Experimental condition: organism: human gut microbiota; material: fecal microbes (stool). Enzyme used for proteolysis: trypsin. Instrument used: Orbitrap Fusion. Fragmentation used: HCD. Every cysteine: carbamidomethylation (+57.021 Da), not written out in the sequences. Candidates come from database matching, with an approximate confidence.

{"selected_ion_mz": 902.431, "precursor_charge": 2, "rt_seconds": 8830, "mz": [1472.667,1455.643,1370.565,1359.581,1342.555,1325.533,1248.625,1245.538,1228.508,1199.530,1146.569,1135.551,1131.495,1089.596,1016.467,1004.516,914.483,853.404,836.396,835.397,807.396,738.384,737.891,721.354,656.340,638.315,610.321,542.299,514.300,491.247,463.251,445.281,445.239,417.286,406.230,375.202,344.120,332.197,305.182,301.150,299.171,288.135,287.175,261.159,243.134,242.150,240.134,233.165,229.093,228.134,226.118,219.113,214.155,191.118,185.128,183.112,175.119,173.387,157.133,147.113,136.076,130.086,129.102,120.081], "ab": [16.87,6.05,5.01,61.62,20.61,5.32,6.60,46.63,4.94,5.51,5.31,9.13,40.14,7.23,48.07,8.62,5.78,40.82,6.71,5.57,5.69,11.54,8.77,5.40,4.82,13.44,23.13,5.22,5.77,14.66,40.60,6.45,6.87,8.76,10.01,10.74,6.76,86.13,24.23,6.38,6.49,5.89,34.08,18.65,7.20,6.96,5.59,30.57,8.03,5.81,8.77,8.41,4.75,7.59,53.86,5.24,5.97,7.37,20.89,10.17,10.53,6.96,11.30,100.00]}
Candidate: LAFLNNDYS[+27.9949]QFGTGTK
Confidence in the match: 90%
Modifications: formylation on S9
Chemical formula: C81H118N20O27
Theoretical neutral mass: 1802.8475 Da
Share of listed intensity explained: 83%
Cleavages seen: 13 of 15
Precursor neutral mass: 1802.847 Da
Peak annotations:
120.081 → imm F
129.102 → y1-H2O
130.086 → y1-NH3
136.076 → imm Y
147.113 → y1
157.133 → a2
185.128 → b2
191.118 → internal AF-CO
219.113 → internal AF
228.134 → internal LN
229.093 → internal NN
233.165 → internal FL-CO
261.159 → internal FL
287.175 → y3-H2O
305.182 → y3
332.197 → b3
344.120 → internal NND
375.202 → internal FLN
406.230 → y4
417.286 → a4
445.239 → y5-H2O
445.281 → b4
463.251 → y5
542.299 → b5-NH3
610.321 → y6
656.340 → b6-NH3
721.354 → y7-NH3
738.384 → y7
835.397 → y8-H2O
853.404 → y8
1016.467 → y9
1131.495 → y10
1228.508 → y11-NH3
1245.538 → y11
1342.555 → y12-NH3
1359.581 → y12
1455.643 → y13-NH3
1472.667 → y13